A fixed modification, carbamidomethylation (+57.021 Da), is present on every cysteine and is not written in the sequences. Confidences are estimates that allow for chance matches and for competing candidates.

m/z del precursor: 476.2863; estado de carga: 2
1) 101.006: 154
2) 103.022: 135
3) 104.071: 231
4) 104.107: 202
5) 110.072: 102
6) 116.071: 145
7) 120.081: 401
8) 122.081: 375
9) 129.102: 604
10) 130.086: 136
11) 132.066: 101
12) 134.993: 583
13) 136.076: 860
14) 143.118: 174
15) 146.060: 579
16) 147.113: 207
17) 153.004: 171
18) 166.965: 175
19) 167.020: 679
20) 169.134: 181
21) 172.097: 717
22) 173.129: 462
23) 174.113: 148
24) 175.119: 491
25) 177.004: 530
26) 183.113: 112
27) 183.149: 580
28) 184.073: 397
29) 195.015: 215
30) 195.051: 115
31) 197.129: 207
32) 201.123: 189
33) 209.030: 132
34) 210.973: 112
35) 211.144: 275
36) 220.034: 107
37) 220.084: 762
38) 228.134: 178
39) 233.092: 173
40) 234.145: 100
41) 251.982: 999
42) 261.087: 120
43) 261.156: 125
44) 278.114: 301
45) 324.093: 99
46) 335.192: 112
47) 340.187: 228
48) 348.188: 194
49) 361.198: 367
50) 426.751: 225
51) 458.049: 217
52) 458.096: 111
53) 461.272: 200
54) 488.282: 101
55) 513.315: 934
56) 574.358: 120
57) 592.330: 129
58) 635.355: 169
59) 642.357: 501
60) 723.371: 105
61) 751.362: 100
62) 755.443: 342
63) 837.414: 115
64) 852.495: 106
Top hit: VPIEPGLAR
Chance of being right: 99%
Runners-up: n/a
Formula: C43H74N12O12
Theoretical neutral mass: 950.5549 Da
Mass error: +3.3 ppm
Share of listed intensity explained: 16%
Bond coverage: 5 of 8
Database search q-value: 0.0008
Residues the ladder does not order: P5-A8
What each peak is: a2 (169.13), y1 (175.12), b2 (197.13), y8++ (426.75), y5 (513.32), y6 (642.36), y7 (755.44), y8 (852.50)

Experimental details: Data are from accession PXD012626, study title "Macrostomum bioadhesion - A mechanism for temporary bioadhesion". Species of origin: Macrostomum lignano. Conditions of this sample: strain: DV1. The sample was digested using trypsin. Data were collected with HCD fragmentation on Q Exactive.